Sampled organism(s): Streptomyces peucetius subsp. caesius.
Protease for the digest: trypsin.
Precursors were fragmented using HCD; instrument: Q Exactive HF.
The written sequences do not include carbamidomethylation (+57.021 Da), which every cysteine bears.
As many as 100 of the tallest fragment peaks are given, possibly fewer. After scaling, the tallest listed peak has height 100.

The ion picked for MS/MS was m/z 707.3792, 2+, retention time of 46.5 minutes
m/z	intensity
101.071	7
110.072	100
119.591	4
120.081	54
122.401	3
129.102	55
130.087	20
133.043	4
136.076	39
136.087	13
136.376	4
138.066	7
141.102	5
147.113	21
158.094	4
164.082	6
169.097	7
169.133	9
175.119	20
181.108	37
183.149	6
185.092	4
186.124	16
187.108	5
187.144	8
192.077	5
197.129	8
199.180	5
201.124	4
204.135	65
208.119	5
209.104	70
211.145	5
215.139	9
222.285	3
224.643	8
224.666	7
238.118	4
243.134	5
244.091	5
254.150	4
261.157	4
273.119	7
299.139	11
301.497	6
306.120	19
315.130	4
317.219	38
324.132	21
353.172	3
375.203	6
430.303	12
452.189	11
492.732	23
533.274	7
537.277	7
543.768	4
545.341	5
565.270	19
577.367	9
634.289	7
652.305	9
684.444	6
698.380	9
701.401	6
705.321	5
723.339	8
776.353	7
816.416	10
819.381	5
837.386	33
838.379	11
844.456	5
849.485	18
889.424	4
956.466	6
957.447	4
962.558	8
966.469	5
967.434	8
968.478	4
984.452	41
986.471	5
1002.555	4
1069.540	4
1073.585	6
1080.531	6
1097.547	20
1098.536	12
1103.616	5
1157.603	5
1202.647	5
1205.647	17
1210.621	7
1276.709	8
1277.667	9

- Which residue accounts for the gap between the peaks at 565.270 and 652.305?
  Subtraction gives 87.035, which matches the residue mass of serine (S) (87.032).

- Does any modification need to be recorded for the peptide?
  No reportable modification.

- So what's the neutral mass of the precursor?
  Multiplying (m/z − 1.00728) by 2 gives a neutral mass of 1412.744 Da.

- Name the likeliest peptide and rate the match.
  HADQLSANFLLGK [secure]

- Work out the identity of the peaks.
  101.071 (Imm-Q), 110.072 (Imm-H), 120.081 (Imm-F), 129.102 (y1-H2O), 130.087 (y1-NH3), 147.113 (y1), 181.108 (a2), 186.124 (y2-H2O), 187.108 (y2-NH3), 201.124 (int. LS), 204.135 (y2), 209.104 (b2), 244.091 (int. DQ), 273.119 (int. SAN), 306.120 (b3-H2O), 315.130 (int. ADQ), 317.219 (y3), 324.132 (b3), 353.172 (b7-H2O++), 375.203 (int. NFL), 430.303 (y4), 452.189 (b4), 492.732 (b9++), 537.277 (a5), 565.270 (b5), 577.367 (y5), 634.289 (b6-H2O), 652.305 (b6), 698.380 (prec-H2O++), 723.339 (b7), 819.381 (b8-H2O), 837.386 (b8), 849.485 (y8), 962.558 (y9), 967.434 (b9-NH3), 984.452 (b9), 1069.540 (a10), 1073.585 (y10-NH3), 1097.547 (b10), 1205.647 (y11), 1210.621 (b11), 1276.709 (y12)

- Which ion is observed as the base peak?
  What appears at m/z 110.072 is Imm-H, namely the immonium ion of histidine.

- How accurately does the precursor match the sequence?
  Theoretical m/z = 707.3779, thus error = +1.9 ppm.

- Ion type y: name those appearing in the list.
  y1, y2, y3, y4, y5, y8, y9, y11 and y12.

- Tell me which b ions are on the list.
  b2, b3, b4, b5, b6, b7, b8, b9, b10 and b11.